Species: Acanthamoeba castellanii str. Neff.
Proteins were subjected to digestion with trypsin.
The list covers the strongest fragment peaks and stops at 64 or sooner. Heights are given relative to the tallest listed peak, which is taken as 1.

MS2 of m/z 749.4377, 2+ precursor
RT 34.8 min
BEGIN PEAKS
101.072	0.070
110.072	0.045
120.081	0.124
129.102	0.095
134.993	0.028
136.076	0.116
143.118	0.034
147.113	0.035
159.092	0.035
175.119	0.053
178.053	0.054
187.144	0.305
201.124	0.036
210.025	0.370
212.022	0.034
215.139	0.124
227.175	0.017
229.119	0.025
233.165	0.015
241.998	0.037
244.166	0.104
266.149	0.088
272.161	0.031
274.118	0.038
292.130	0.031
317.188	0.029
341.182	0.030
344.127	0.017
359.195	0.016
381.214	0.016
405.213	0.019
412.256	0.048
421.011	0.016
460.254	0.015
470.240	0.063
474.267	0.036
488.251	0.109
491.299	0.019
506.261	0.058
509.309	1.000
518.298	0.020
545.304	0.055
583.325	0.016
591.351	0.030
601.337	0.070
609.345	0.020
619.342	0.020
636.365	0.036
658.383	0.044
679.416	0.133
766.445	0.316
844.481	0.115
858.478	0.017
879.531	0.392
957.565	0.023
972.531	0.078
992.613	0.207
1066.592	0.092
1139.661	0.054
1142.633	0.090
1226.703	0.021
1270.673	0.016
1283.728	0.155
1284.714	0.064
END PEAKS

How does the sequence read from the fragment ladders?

The precursor at m/z 749.4377 with charge 2+ has a neutral mass of 1496.861 Da.

y series read C-terminus first; origin at water plus a proton (19.018):
y1 147.113: +128.095 = K
y2 244.166: +97.053 = P
y4 412.256: +168.090 = a mass that would fit A + P
y5 509.309: +97.053 = P
y7 679.416: +170.107 = a mass that would fit A + V, or G + L/I
y8 766.445: +87.029 = S
y9 879.531: +113.086 = L/I
y10 992.613: +113.082 = L/I
y(n) 1283.728: +291.115 = a mass that would fit Q + Y
Subtract the last y ion from the whole peptide (MH+): 214.14 = a mass that would fit L/I + T

b ladder (N-terminus first), start = proton (1.007):
b2 215.139: +214.132 = a mass that would fit L/I + T
b3 272.161: +57.022 = G
b4 359.195: +87.034 = S
b5 506.261: +147.066 = F
b6 619.342: +113.081 = L/I

From these steps alone: {214.132}GSFLLS{170.107}P{168.090}PK. Each L may be isoleucine.

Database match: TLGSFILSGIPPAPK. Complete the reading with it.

TL accounts for the 214.132 gap (calc. 214.132).
GI accounts for the 170.107 gap (calc. 170.106).
PA accounts for the 168.090 gap (calc. 168.090).
The whole peptide comes to 1496.860 Da, against 1496.861 measured.

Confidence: confident, 99%
Matched peaks: y1 +K at 147.113; y2 +P at 244.166; y4 +PA at 412.256; y5 +P at 509.309; y7 +GI at 679.416; y8 +S at 766.445; y9 +L at 879.531; y10 +I at 992.613; y13 +GSF at 1283.728; b2 +TL at 215.139; b3 +G at 272.161; b4 +S at 359.195; b5 +F at 506.261; b6 +I at 619.342; y1-H2O at 129.102; b4-H2O at 341.182; b5-H2O at 488.251; b6-H2O at 601.337; b9-H2O at 858.478; a2 at 187.144; a6 at 591.351; internal LS at 201.124; internal IL at 227.175; internal PPA at 266.149; internal GSF-H2O at 274.118; internal GSF at 292.130; internal LGSF at 405.213; imm. F at 120.081